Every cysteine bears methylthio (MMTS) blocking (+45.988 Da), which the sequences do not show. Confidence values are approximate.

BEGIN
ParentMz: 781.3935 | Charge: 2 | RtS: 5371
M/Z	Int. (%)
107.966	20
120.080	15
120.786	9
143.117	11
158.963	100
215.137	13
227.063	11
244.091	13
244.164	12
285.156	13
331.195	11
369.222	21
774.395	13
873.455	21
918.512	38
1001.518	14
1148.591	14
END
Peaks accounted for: 244.164: y2, 331.195: y3, 774.395: y7, 873.455: y8, 1001.518: y9, 1148.591: y10, 285.156: b3, 143.117: a2, 120.080: Imm-F
Candidate: AVNEFQVESNISPK [near certain]
Chemical formula: C68H108N18O24; Calculated monoisotopic mass: 1560.7784 Da; Mass error: -3.8 ppm; Intensity explained: 35%; Bonds covered: 7 of 13; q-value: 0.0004; Order not shown by the fragments: A1-N3, E8-I11, P13-K14

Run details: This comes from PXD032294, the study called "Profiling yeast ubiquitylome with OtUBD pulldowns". Biological source: Saccharomyces cerevisiae. The sample: material: whole cell lysate, affinity pulldown eluate; medium: YPD; time: mid-exponential phase. The digesting enzyme was trypsin. The measurements were made on Q Exactive.